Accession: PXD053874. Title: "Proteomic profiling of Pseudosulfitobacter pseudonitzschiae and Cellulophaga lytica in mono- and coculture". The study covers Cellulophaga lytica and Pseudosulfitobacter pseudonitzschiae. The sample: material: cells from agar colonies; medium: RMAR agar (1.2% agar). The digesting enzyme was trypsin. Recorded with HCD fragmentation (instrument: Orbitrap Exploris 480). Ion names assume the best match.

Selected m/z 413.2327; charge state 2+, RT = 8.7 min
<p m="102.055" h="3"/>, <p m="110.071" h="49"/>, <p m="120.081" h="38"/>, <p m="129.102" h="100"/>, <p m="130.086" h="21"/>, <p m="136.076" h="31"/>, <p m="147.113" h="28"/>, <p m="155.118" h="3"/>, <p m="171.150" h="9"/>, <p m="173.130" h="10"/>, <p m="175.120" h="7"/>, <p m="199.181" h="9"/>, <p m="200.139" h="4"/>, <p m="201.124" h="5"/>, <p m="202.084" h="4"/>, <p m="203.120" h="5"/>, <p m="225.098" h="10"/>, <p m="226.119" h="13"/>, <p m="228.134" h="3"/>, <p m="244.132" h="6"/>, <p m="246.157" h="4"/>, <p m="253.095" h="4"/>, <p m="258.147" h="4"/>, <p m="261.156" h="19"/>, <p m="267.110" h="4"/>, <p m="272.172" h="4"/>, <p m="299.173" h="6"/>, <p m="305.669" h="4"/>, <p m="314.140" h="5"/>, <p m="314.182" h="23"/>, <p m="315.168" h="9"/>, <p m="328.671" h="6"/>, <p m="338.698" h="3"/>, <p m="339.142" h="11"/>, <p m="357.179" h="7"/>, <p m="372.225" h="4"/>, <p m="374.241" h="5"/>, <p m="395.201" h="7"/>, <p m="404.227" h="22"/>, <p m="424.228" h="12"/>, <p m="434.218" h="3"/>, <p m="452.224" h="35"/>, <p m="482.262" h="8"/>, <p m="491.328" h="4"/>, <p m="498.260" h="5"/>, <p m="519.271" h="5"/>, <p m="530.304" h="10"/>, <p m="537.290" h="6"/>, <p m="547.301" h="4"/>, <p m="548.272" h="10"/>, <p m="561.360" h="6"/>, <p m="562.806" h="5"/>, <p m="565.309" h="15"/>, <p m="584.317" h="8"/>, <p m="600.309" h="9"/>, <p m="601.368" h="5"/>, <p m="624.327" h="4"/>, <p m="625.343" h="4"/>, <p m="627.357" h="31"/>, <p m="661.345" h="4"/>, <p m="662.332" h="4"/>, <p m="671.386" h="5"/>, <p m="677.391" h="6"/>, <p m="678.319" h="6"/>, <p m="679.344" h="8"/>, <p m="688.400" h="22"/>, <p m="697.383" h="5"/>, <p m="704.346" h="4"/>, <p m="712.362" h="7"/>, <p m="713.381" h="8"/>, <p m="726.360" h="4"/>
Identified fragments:
ion	m/z
Imm-H	110.071
y1-18	129.102
y1-17	130.086
y1	147.113
b2	225.098
y2-17	244.132
y2	261.156
int SNL	315.168
b3	339.142
y3	374.241
p-18(2+)	404.227
a4	424.228
b4-18	434.218
b4	452.224
b5-18	547.301
b5	565.309
y5	601.368
b6-18	661.345
b6-17	662.332
b6	679.344
y6	688.400
Best match: HSNLLNK
Estimated confidence: 0.99
Lower-ranked matches: -
PTMs: none
Theoretical neutral mass: 824.4505 Da
Error: +0.5 ppm
Intensity explained: 50%
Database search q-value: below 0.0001
Protein match: GTP cyclohydrolase 1 type 2 homolog (Celly_0592, F0RAN4)
Measured neutral mass: 824.451 Da